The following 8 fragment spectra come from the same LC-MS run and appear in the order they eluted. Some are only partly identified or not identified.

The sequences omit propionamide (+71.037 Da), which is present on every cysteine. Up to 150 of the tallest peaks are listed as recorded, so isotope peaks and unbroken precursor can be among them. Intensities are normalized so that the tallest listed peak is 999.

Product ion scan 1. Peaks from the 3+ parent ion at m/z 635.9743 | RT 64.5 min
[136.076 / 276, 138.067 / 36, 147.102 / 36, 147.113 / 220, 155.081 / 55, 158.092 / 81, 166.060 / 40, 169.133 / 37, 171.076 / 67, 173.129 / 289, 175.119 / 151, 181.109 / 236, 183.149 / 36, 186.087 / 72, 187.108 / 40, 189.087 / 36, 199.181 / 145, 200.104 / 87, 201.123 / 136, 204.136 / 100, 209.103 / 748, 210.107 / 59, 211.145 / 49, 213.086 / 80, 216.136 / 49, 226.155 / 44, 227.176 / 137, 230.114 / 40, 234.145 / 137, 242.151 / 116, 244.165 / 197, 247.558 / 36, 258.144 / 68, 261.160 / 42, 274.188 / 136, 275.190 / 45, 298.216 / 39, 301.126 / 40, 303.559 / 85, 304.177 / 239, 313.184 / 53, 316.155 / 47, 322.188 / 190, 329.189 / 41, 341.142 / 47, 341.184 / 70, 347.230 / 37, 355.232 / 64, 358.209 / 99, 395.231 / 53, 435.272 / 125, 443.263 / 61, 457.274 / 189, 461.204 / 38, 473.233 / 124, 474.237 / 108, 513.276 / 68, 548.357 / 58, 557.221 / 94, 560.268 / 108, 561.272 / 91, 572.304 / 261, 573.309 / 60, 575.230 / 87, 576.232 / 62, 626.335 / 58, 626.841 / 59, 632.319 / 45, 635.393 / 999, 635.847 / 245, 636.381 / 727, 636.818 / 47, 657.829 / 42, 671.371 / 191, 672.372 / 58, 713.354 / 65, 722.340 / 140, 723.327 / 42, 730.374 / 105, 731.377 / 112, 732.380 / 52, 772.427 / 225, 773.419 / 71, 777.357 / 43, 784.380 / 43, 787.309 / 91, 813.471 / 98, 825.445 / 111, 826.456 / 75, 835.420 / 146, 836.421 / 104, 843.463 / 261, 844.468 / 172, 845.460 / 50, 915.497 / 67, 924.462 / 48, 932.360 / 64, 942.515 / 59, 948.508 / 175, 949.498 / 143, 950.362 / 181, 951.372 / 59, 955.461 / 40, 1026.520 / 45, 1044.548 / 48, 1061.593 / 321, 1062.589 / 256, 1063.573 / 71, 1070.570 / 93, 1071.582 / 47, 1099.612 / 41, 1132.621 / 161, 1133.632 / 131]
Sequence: N(deam)TGTEAPDYLATVDVNPK
P(correct): 95%
Cleavages seen: 11 of 17
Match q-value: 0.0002
Taxon: Bos taurus
Ions assigned: immonium Y (136.076), y1 (147.113), a2 (189.087), y2-H2O (226.155), y2 (244.165), y3-NH3 (341.184), y3 (358.209), y4 (457.274), b6-H2O (557.221), int. PDYLA (560.268), y5 (572.304), y5 iso1 (573.309), b6 (575.230), b6 iso1 (576.232), y12-NH3++ (657.829), y6 (671.371), y6 iso1 (672.372), y7 (772.427), b8 (787.309), y8-H2O (825.445), y8-H2O iso1 (826.456), y8 (843.463), y8 iso1 (844.468), b9-H2O (932.360), b9 (950.362), b9 iso1 (951.372)

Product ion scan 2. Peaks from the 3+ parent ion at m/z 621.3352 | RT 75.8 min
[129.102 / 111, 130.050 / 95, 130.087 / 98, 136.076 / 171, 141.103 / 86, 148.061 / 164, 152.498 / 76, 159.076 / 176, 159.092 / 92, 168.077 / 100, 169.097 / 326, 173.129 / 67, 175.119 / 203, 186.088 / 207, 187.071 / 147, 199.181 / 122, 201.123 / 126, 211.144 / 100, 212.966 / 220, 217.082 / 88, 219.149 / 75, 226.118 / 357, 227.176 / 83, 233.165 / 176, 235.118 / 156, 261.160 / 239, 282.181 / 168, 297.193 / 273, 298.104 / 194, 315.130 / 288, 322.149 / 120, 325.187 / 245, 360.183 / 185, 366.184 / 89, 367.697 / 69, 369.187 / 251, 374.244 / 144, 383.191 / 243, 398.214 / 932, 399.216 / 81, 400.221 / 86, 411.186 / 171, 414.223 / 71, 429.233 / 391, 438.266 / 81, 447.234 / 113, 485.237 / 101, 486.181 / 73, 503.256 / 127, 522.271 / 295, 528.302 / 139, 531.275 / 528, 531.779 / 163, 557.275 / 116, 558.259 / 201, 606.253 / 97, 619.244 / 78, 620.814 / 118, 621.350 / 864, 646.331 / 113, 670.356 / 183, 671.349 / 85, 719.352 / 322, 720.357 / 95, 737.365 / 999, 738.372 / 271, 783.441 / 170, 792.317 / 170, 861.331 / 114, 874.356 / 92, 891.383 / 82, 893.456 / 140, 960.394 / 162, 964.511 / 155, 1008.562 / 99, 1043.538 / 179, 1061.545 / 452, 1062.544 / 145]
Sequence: QGEIFLLPAGVPHSP(ox)QR
P(correct): 55%
Other contenders: QGEIFLLPAGVPH(ox)SPQR (10%); QGEIFLLPAGVP(ox)HSPQR (5%); another sequence or form (30%)
The peaks do not settle the modification site.
Ions assigned under the best match: int. PA-CO (141.103), int. GE-CO (159.076), b2-H2O (168.077), int. PA (169.097), y1 (175.119), b2 (186.088), int. GE (187.071), int. LL-CO (199.181), int. LP (211.144), int. PAG (226.118), int. LL (227.176), int. IF-CO (233.165), int. PH (235.118), int. IF (261.160), int. LPA (282.181), b3-NH3 (298.104), b3 (315.130), int. PHS (322.149), int. PAGV (325.187), y6-H2O++ (360.183), y6++ (369.187), int. IFL (374.244), y3-H2O (398.214), y3-H2O iso1 (399.216), b4-NH3 (411.186), y8++ (447.234), y4 (503.256), y10-H2O++ (522.271), y10++ (531.275), y10++ iso1 (531.779), b5-H2O (557.275), b5-NH3 (558.259), b6-H2O (670.356), b6-NH3 (671.349), y6-H2O (719.352), y6-H2O iso1 (720.357), y6 (737.365), y6 iso1 (738.372), b7-H2O (783.441), y8 (893.456), b10-H2O (1008.562), y10-H2O (1043.538), y10 (1061.545), y10 iso1 (1062.544)

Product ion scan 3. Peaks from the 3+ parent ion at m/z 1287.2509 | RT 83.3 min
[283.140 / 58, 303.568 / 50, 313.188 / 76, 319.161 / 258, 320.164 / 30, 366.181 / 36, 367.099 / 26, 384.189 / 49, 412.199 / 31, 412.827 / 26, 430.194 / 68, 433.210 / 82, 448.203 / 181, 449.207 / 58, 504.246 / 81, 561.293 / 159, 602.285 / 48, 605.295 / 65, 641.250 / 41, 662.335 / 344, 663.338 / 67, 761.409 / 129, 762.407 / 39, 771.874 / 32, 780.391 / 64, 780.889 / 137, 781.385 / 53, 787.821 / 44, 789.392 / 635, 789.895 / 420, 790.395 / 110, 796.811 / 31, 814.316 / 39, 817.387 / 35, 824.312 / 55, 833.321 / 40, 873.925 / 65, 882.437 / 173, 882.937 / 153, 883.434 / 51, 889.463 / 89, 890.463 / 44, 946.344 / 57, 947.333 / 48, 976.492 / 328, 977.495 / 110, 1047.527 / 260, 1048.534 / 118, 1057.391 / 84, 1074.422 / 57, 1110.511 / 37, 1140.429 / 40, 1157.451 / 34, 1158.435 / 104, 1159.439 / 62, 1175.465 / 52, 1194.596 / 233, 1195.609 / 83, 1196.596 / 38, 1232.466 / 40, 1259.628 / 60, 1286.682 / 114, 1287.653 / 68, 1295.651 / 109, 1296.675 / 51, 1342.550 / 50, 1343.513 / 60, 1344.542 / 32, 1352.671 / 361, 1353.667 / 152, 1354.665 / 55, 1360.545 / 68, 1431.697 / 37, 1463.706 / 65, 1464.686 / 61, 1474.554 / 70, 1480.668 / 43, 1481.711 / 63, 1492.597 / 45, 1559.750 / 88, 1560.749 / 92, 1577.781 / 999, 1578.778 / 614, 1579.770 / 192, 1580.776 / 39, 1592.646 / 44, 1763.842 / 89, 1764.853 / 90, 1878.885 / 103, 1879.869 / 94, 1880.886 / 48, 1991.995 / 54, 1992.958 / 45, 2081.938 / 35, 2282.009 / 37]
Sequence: QAIDDDCNQTGQMTAGFLDWPQGTFASQVTLEGDK picked at isotope +1
P(correct): 99%
Cleavages seen: 22 of 34
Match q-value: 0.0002
Ions assigned: int. PQG (283.140), b3 (313.188), y3 (319.161), y3 iso1 (320.164), int. PQGT (384.189), int. WPQ (412.199), y4-H2O (430.194), int. GFLD (433.210), y4 (448.203), y4 iso1 (449.207), y5 (561.293), b6-NH3 (641.250), y6 (662.335), y6 iso1 (663.338), y7 (761.409), y7 iso1 (762.407), y15-H2O++ (780.391), y15-NH3++ (780.889), y15-NH3++ iso1 (781.385), y15++ (789.392), y15++ iso1 (789.895), y15++ iso2 (790.395), b7-H2O (814.316), y16-NH3++ (873.925), y16++ (882.437), y16++ iso1 (882.937), y16++ iso2 (883.434), y8 (889.463), y8 iso1 (890.463), b8 (946.344), y9 (976.492), y9 iso1 (977.495), y10 (1047.527), y10 iso1 (1048.534), b9-NH3 (1057.391), b9 (1074.422), b10-H2O (1157.451), b10-NH3 (1158.435), b10-NH3 iso1 (1159.439), b10 (1175.465), y11 (1194.596), y11 iso1 (1195.609), b11 (1232.466), y12 (1295.651), b12-H2O (1342.550), b12-NH3 (1343.513), y13 (1352.671), y13 iso1 (1353.667), y13 iso2 (1354.665), b12 (1360.545), y14-NH3 (1463.706), b13-NH3 (1474.554), y15-H2O (1559.750), y15-NH3 (1560.749), y15 (1577.781), y15 iso1 (1578.778), y15 iso2 (1579.770), y15 iso3 (1580.776), b14 (1592.646), y16 (1763.842), y16 iso1 (1764.853), y17 (1878.885), y18 (1991.995)

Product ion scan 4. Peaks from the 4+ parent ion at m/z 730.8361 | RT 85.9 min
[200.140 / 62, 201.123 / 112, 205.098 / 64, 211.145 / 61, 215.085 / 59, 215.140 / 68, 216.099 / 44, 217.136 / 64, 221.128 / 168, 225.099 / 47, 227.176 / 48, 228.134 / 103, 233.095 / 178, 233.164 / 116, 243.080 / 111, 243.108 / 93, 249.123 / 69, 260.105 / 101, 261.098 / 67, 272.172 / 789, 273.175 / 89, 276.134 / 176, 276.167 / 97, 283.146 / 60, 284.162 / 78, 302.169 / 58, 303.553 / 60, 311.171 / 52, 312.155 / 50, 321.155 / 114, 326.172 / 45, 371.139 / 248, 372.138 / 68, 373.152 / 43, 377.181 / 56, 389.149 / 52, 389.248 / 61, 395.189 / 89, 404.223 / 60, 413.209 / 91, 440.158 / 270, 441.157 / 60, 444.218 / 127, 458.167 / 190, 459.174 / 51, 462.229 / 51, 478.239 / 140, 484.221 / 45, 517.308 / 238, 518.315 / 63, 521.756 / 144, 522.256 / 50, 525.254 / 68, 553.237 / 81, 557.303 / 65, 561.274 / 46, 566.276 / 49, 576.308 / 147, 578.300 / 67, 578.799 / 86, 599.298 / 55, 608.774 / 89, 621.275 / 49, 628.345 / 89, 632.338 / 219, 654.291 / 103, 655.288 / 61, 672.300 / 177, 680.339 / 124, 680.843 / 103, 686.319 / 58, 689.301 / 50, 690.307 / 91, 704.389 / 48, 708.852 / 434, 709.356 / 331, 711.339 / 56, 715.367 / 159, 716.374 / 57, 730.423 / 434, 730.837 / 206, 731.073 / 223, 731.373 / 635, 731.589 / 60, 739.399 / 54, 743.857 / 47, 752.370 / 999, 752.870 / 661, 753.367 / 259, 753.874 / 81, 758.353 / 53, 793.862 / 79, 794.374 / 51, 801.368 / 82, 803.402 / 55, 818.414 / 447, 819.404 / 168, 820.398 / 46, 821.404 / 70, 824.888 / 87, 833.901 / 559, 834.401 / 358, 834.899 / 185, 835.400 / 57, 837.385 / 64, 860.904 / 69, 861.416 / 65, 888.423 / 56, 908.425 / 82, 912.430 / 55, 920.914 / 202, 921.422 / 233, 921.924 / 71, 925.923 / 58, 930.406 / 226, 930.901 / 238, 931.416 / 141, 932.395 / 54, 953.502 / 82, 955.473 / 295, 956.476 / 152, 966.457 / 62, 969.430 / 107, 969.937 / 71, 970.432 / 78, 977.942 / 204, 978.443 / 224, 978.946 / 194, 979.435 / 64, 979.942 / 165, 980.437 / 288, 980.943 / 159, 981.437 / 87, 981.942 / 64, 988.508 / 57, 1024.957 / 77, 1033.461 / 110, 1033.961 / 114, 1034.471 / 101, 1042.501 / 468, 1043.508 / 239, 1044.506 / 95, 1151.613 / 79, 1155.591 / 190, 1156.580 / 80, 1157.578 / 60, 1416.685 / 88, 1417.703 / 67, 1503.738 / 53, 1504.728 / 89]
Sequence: EMQSLTFQNCYSGGFLSHWDQLTR picked at isotope +1
P(correct): 98%
Cleavages seen: 17 of 23
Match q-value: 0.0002
Ions assigned: int. SL (201.123), int. GF (205.098), int. LT (215.140), int. QS (216.099), int. TF-CO (221.128), int. SH (225.099), a2 (233.095), b2-H2O (243.080), int. QN (243.108), int. TF (249.123), int. MQ (260.105), int. FQ (276.134), y2 (276.167), int. SLT-H2O (284.162), int. SLT (302.169), b3-H2O (371.139), int. TFQ (377.181), b3 (389.149), y3 (389.248), b4-H2O (458.167), b4-H2O iso1 (459.174), y7++ (478.239), y4 (517.308), y4 iso1 (518.315), y8++ (521.756), y8++ iso1 (522.256), y9++ (578.300), y9++ iso1 (578.799), y5 (632.338), b6-H2O (672.300), y11++ (680.339), y11++ iso1 (680.843), b6 (690.307), y12++ (708.852), y12++ iso1 (709.356), y13-NH3++ (743.857), y13++ (752.370), y13++ iso1 (752.870), y13++ iso2 (753.367), y13++ iso3 (753.874), y6 (818.414), y14-H2O++ (824.888), y14++ (833.901), y14++ iso1 (834.401), y14++ iso2 (834.899), y14++ iso3 (835.400), b7 (837.385), y15++ (920.914), y15++ iso1 (921.422), y15++ iso2 (921.924), y7 (955.473), y7 iso1 (956.476), y16-NH3++ (969.430), y16-NH3++ iso1 (969.937), y16-NH3++ iso2 (970.432), y16++ (977.942), y16++ iso1 (978.443), y16++ iso2 (978.946), y17-NH3++ (1033.461), y17-NH3++ iso1 (1033.961), y17-NH3++ iso2 (1034.471), y8 (1042.501), y8 iso1 (1043.508), y8 iso2 (1044.506), y9 (1155.591), y12 (1416.685), y13 (1503.738)

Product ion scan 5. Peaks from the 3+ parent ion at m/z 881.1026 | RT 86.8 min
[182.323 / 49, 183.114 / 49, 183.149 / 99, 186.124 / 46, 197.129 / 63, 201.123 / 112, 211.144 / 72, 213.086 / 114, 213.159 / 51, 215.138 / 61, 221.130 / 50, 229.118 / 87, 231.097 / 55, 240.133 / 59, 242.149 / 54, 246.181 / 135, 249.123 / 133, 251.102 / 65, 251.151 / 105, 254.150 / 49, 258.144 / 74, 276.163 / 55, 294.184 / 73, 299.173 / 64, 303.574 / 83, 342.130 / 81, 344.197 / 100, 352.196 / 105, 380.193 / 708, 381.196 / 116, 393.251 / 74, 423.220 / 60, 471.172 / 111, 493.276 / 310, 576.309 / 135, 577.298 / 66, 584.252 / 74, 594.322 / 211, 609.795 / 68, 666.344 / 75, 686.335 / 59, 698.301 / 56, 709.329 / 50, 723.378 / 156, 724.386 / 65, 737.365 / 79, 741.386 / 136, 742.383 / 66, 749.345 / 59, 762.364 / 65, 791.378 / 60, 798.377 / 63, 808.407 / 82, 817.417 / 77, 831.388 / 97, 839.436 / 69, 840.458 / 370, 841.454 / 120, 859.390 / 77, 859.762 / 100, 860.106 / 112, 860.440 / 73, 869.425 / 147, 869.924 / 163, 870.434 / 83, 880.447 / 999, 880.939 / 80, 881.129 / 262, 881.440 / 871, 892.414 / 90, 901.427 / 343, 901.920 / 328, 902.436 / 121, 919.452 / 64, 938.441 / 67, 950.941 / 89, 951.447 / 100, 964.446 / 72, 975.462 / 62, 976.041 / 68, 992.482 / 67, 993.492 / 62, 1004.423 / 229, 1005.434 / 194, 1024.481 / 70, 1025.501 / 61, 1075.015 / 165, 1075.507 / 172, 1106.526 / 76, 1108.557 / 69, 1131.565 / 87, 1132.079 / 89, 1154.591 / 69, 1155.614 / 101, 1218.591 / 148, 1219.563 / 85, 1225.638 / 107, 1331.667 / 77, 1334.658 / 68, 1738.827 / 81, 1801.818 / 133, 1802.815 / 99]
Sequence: (fo)-TIHLTFVPDEEIGGHQGM(ox)ELFVK
P(correct): 40%
Other contenders: another sequence or form (60%)
Ions assigned: y3++ (197.129), int. PD (213.086), a2 (215.138), int. TF-CO (221.130), y2 (246.181), int. TF (249.123), int. IH (251.151), int. PDE (342.130), int. FVP (344.197), a3 (352.196), b3 (380.193), b3 iso1 (381.196), y3 (393.251), int. PDEE (471.172), b4 (493.276), b5-H2O (576.309), int. PDEEI (584.252), b5 (594.322), y11++ (609.795), y12++ (666.344), b6-H2O (723.378), b6-H2O iso1 (724.386), b6 (741.386), b6 iso1 (742.383), y7 (839.436), b7 (840.458), b7 iso1 (841.454), y16-CH4SO++ (869.425), y16-CH4SO++ iso1 (869.924), y16-H2O++ (892.414), y16++ (901.427), y17++ (950.941), y17++ iso1 (951.447), y18++ (1024.481), y19++ (1075.015), y20++ (1131.565), y11-CH4SO (1154.591), y11 (1218.591), y12 (1331.667), y16 (1801.818), y16 iso1 (1802.815)

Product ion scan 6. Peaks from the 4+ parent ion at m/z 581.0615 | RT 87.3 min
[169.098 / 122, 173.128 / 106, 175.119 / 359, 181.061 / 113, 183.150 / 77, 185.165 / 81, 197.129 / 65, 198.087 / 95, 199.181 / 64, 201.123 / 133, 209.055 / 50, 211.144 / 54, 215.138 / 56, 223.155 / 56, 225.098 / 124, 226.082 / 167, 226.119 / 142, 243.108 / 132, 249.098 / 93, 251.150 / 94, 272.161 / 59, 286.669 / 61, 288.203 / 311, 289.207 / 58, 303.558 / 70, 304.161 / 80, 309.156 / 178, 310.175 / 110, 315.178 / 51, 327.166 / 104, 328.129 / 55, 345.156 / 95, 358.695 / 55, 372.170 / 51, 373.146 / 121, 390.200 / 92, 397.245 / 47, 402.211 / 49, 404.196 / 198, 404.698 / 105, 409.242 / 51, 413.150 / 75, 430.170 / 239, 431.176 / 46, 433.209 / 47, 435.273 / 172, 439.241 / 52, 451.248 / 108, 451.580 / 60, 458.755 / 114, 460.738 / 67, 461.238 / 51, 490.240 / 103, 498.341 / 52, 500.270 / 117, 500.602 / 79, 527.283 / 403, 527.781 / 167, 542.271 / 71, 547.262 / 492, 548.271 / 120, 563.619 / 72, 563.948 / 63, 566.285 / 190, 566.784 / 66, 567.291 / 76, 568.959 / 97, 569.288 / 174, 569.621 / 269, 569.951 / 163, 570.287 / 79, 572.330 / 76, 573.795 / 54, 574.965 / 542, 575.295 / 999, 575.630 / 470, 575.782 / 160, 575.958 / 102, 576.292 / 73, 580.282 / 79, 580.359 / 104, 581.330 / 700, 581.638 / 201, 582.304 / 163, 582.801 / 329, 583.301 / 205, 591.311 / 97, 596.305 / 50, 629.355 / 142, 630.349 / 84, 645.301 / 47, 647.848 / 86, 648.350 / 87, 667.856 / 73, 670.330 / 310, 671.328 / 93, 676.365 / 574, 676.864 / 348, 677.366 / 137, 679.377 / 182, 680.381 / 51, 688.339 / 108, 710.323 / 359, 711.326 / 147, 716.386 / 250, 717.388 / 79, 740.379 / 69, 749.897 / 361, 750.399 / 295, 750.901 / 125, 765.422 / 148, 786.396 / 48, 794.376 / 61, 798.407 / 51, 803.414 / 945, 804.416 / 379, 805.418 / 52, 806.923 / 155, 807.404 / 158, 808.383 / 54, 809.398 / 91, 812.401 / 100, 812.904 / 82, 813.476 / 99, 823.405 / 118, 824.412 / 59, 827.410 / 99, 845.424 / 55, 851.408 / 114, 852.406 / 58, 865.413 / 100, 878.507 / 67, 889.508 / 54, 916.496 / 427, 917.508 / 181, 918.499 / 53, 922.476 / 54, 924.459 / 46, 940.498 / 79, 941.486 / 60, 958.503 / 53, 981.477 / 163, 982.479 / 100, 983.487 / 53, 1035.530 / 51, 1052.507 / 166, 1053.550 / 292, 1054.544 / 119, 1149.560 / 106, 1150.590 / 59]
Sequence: LSLTLDDSLLVPAGTLYGWER picked at isotope +2
P(correct): 99%
Cleavages seen: 13 of 20
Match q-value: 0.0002
Taxon: Bos taurus
Ions assigned: a2 (173.128), y1 (175.119), b2 (201.123), int. PAG (226.119), int. GTL (272.161), y2 (304.161), int. PAGT (327.166), b4-H2O (397.245), int. LDDS (431.176), y3 (490.240), y4 (547.262), y4 iso1 (548.271), y10-H2O++ (566.285), y10-H2O++ iso1 (566.784), y10-H2O++ iso2 (567.291), y5 (710.323), y5 iso1 (711.326), b7-H2O (740.379), y6 (823.405), y6 iso1 (824.412), b8-H2O (827.410), b8 (845.424), y7 (924.459), b9-H2O (940.498), b9 (958.503), y8 (981.477), y8 iso1 (982.479), y8 iso2 (983.487), y9 (1052.507), y10 (1149.560)

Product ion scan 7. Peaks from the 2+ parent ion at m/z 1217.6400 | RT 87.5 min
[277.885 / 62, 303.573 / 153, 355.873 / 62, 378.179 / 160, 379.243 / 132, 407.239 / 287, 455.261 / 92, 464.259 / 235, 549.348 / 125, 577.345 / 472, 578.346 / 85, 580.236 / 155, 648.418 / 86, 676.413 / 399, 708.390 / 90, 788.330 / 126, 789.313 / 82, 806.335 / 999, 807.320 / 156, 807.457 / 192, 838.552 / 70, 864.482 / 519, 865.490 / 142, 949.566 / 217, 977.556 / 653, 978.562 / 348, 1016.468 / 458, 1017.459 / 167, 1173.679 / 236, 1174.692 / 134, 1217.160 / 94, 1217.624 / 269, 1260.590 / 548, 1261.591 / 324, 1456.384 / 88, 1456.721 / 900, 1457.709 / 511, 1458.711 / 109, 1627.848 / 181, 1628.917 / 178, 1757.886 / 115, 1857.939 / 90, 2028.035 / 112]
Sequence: AVVHGIVMGIPVPFPIPESDGCK picked at isotope +1
P(correct): 99%
Cleavages seen: 12 of 22
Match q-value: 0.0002
Taxon: Bos taurus
Ions assigned: y3 (378.179), a4 (379.243), b4 (407.239), int. PFPI (455.261), b5 (464.259), a6 (549.348), b6 (577.345), b6 iso1 (578.346), y5 (580.236), a7 (648.418), b7 (676.413), y7-H2O (788.330), y7-NH3 (789.313), y7 (806.335), b8 (807.457), b9 (864.482), b9 iso1 (865.490), a10 (949.566), b10 (977.556), b10 iso1 (978.562), y9 (1016.468), b12 (1173.679), b12 iso1 (1174.692), y11 (1260.590), y11 iso1 (1261.591), y13 (1456.721)

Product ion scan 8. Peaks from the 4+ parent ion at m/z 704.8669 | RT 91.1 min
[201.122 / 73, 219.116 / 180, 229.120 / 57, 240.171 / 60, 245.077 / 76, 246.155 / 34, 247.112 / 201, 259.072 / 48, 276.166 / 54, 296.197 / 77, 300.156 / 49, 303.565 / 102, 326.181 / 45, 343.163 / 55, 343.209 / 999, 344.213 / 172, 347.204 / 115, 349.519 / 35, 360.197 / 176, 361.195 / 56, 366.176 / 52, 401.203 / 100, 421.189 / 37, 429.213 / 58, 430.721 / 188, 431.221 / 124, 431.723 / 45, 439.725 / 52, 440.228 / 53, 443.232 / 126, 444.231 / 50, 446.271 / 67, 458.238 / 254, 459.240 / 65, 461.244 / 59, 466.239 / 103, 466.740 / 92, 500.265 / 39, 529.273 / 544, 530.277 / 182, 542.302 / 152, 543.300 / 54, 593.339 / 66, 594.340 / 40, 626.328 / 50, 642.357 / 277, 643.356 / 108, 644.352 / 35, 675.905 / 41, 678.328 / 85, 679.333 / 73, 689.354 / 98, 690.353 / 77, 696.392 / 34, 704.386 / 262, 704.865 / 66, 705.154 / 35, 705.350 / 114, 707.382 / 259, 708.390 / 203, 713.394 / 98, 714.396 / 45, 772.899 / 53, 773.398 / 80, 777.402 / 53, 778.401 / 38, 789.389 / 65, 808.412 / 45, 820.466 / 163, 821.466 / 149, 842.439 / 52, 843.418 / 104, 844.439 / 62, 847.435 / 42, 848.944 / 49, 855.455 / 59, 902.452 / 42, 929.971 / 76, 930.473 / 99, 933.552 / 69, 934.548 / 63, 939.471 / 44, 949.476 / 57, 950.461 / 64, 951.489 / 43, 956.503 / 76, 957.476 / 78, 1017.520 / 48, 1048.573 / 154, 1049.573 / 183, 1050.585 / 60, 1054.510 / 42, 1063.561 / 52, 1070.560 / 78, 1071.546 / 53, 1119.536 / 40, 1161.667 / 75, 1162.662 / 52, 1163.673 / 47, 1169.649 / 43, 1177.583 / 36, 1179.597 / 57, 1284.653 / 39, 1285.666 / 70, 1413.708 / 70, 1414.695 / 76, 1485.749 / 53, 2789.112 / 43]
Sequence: M(ox)VLTVEPGIYFIDHLLDEALADPAR picked at isotope +2
P(correct): 99%
Cleavages seen: 15 of 24
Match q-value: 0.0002
Taxon: Bos taurus
Ions assigned: int. TV (201.122), a2 (219.116), int. VE (229.120), int. DE (245.077), y2 (246.155), b2 (247.112), b3-CH4SO (296.197), int. LAD (300.156), y3-NH3 (326.181), y3 (343.209), y3 iso1 (344.213), b3 (360.197), int. IDH (366.176), y4-H2O (440.228), b4-H2O (443.232), y4 (458.238), y4 iso1 (459.240), b4 (461.244), y5 (529.273), y5 iso1 (530.277), b5-H2O (542.302), y6 (642.357), y6 iso1 (643.356), b6 (689.354), b6 iso1 (690.353), y7 (713.394), y7 iso1 (714.396), y8 (842.439), b8 (843.418), y16++ (929.971), y16++ iso1 (930.473), y9-H2O (939.471), b9 (956.503), y9 (957.476), y19++ (1063.561), y10 (1070.560), y20-NH3++ (1119.536), y21++ (1177.583), y23++ (1284.653)

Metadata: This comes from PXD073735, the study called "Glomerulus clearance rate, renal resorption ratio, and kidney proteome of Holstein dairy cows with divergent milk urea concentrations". Species: Bos taurus. Sample conditions: strain: German Holstein; material: kidney cortex and medulla; medium: total mixed ration, 15% crude protein. The proteins underwent trypsin digestion. The mass spectrometer used for acquisition was Q Exactive HF.